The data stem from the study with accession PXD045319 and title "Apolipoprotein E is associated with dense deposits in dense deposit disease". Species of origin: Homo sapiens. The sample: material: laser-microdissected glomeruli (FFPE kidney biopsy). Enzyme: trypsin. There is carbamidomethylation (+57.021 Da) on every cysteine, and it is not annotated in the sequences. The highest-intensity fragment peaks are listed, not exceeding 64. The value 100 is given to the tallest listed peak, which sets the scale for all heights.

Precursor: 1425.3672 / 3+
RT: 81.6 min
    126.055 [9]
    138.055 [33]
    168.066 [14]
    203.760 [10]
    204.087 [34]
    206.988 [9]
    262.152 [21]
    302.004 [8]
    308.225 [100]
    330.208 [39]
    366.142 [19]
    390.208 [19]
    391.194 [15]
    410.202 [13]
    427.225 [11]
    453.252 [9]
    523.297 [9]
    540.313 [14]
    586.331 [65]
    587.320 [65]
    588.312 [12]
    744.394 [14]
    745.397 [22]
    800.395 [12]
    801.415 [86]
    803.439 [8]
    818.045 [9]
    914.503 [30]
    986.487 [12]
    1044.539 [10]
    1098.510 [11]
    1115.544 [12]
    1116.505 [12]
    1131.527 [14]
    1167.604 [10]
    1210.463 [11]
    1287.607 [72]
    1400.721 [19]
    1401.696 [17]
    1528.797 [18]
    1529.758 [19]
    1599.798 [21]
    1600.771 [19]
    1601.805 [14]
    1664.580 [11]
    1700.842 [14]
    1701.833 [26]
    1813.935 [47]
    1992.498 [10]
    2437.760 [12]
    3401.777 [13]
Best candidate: QGQIIYNWQGAQSTQDEVAASAILTAQ(deam)LDEELGGTPVQSR - 25%
Explained peaks:
262.152: y2
390.208: y3
391.194: int. IYN
410.202: b4-NH3
427.225: b4
523.297: b5-NH3
540.313: b5
586.331: y5
744.394: y7
800.395: b7-NH3
801.415: y8
914.503: y9
986.487: b8-NH3
1287.607: y12
1400.721: y13
1529.758: y14
1600.771: y15
1701.833: y16